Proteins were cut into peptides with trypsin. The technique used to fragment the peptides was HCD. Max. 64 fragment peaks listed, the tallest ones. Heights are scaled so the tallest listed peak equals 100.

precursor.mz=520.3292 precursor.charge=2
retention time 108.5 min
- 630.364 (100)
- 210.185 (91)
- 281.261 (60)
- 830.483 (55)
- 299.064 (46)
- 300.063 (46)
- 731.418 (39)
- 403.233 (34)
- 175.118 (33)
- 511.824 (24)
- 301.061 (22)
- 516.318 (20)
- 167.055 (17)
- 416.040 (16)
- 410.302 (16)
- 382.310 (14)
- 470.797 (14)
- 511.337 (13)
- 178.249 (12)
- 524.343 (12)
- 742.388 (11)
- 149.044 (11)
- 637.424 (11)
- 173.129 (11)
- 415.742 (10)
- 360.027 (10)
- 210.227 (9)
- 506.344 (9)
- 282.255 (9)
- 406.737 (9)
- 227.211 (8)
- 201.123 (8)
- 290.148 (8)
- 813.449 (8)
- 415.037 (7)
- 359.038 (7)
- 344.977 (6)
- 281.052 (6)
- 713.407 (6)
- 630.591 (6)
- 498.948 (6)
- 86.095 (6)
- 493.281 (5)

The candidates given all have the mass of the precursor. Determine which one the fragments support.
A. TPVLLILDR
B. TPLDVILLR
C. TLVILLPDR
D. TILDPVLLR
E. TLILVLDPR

TPVLLILDR, listed as A. Per candidate, the matched b and y ions number 6 for A, 1 for B, 2 for C, 1 for D and 1 for E.

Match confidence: probable, 95%
Identified fragments: 175.118 is y_1 +R | 290.148 is y_2 +D | 403.233 is y_3 +L | 516.318 is y_4 +I | 524.343 is b_5 | 637.424 is b_6 +I | 511.824 is p-NH3²⁺ | 86.095 is Imm-L/I